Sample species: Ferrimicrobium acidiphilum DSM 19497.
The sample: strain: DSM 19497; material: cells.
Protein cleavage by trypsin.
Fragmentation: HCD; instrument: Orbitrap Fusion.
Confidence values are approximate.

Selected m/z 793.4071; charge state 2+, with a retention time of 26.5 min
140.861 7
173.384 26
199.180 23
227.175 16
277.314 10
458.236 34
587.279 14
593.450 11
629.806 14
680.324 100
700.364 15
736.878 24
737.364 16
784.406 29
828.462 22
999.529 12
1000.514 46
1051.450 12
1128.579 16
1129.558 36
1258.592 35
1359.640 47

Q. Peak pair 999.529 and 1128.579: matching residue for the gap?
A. The distance between the peaks is 129.050, which fits the residue mass of glutamate (E), 129.043.

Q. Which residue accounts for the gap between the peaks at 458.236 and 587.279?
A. The match is glutamate (E): gap 129.043, residue mass 129.043.

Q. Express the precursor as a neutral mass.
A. The value is 1584.800 Da, the product of (m/z − 1.00728) and 2.

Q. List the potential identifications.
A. LLTEQ[Deamidated]GDKLEGPER
Chance of being right: 0.99
Other possibilities: none found

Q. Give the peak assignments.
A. 199.180 = a2 | 227.175 = b2 | 458.236 = y4 | 587.279 = y5 | 629.806 = y11^2+ | 680.324 = y12^2+ | 700.364 = y6 | 784.406 = precursor-H2O^2+ | 828.462 = y7 | 999.529 = b9 | 1000.514 = y9 | 1128.579 = b10 | 1129.558 = y10 | 1258.592 = y11 | 1359.640 = y12

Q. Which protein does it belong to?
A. Chaperone protein DnaK (dnaK, A0A0D8FY77), residues 521 to 534.

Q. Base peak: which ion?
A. Ion: y12^2+. m/z: 680.324. Corresponds to the last 12 residues (TEQGDKLEGPER), charge 2+.